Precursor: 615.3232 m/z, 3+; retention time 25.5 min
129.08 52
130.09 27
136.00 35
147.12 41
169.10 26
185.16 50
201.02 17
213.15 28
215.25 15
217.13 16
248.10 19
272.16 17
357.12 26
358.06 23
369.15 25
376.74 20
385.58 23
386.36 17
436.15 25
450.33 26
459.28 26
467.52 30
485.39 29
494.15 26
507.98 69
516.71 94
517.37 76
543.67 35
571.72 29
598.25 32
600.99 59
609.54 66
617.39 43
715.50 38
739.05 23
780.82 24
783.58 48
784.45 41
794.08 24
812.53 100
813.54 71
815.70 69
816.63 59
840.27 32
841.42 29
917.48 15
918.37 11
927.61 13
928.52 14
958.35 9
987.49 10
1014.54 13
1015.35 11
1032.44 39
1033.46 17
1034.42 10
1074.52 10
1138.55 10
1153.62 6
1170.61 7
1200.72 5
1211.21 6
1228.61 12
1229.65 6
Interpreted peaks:
  147.12 y1
  248.10 y2
  715.50 y7
  812.53 y8
  927.61 y9
  1074.52 y10
  272.16 b4++
  917.48 b7
  459.28 b7++
  1032.44 b8
  516.71 b8++
  1228.61 b10
  129.08 y1-H2O
  369.15 b3-H2O
  1014.54 b8-H2O
  507.98 b8-H2O++
  1200.72 a10
  609.54 parent-H2O+++
  918.37 b7 iso1
  1033.46 b8 iso1
  1229.65 b10 iso1
Putative peptide: EEQRKVFDPVPDGVTK 0.99
Mods: none; Cleavages seen: 8 of 15; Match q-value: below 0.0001; Source protein: ATP-dependent RNA helicase A (Dhx9, O70133); Protein positions: 695-710; Residues whose order the peaks leave open: E1-R4, K5-V6, P11-V14

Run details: Organism: Mus musculus. Conditions of this sample: strain: C57BL/6; material: jejunum enterocytes. Digestion: trypsin. Note that fragmentation was by HCD. Fragment m/z values are accurate only to about 0.5.